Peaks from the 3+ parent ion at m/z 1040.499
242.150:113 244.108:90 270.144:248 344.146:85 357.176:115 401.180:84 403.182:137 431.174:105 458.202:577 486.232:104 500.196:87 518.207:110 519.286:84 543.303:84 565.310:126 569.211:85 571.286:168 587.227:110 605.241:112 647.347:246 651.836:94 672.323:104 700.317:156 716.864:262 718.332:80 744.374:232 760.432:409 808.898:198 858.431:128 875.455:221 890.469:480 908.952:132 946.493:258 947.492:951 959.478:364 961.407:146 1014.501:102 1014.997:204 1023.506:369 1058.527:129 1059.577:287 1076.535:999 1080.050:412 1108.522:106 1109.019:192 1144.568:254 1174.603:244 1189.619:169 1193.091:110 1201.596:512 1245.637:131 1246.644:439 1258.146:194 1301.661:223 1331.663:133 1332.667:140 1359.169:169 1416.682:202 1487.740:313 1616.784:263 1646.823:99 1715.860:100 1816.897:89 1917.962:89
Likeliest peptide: SSLN[Deamidated]DSLNELQTTVEGQGADLADLGATKDR, very high
PTMs: deamidation on N4
Formula: C127H211N37O54
Calculated monoisotopic mass: 3118.4902 Da
Matched intensity: 60%
Backbone bonds with an ion: 22 of 29
From protein: EMILIN-1 (EMILIN1, Q9Y6C2)
Protein positions: 655-684
Neutral mass: 3118.475 Da
Ions assigned: y23++ = 1201.60, y21++ = 1080.05, y7 = 760.43, y20++ = 1023.51, y19++ = 959.48, y15 = 1487.74, y10 = 1059.58, y16 = 1616.78, y9 = 946.49, y22++ = 1144.57, b3-H2O = 270.14, y6 = 647.35, y11 = 1174.60, y15++ = 744.37, y25++ = 1301.66, y8 = 875.46, y20-NH3++ = 1015.00, y27++ = 1416.68, y16++ = 808.90, y24++ = 1258.15, y26++ = 1359.17, b7-H2O = 700.32, b9 = 961.41, b4 = 403.18, y18++ = 908.95, y12 = 1245.64, y17++ = 858.43, int LNE = 357.18, int LQ = 242.15, b6 = 605.24, y23-NH3++ = 1193.09, b6-H2O = 587.23, b5 = 518.21, int SLN[Deamidated]D = 431.17, y20-H2O++ = 1014.50, y17 = 1715.86, y13++ = 651.84, y18 = 1816.90, y19 = 1917.96, b5-H2O = 500.20, int LN[Deamidated]D = 344.15, y4 = 519.29, b7 = 718.33

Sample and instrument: Origin (species): Homo sapiens. The sample: material: lung tissue; clinical group: adjacent non-malignant lung tissue; method: nanoLC-MS/MS, Q Exactive Plus, data-dependent, label-free. Fragmentation was done with HCD.